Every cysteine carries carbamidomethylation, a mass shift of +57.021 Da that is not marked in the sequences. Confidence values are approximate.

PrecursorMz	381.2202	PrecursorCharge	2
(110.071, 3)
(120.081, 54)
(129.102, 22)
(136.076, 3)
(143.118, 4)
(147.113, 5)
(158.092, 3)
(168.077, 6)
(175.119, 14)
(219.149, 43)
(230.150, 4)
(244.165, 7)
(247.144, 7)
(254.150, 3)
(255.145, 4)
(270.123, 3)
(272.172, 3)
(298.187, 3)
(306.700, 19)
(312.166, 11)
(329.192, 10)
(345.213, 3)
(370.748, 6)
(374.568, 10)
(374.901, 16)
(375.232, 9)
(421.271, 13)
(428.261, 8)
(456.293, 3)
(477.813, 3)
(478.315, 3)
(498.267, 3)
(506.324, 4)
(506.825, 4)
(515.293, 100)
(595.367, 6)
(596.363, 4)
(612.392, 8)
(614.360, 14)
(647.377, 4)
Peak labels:
- y1, 175.119
- y2, 272.172
- y3, 329.192
- y4, 428.261
- y5, 515.293
- y6, 614.360
- b2, 247.144
- y1-17, 158.092
- y2-17, 255.145
- y3-17, 312.166
- y5-17, 498.267
- a2, 219.149
- internal-VGP, 254.150
- imm F, 120.081
Assignment: FVSVGPR (confidence 99%)
Modifications: none
Formula: C35H56N10O9
Theoretical neutral mass: 760.4232 Da
Share of listed intensity explained: 61%
Bonds covered: 6 of 6
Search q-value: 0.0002
Species: Homo sapiens
Precursor neutral mass: 760.426 Da

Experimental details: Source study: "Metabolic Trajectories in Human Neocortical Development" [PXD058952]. The biological material was derived from Homo sapiens. The study maps metabolic rewiring during human neocortical development, following neocortex-derived neuroepithelial stem cells as they differentiate into neurons over four months with quantitative proteomics. Findings were checked in cerebro-cortical organoids and in a microdissected human neocortical specimen. Proteins were subjected to digestion with trypsin. Mass spectrometer Orbitrap Fusion, fragmentation HCD.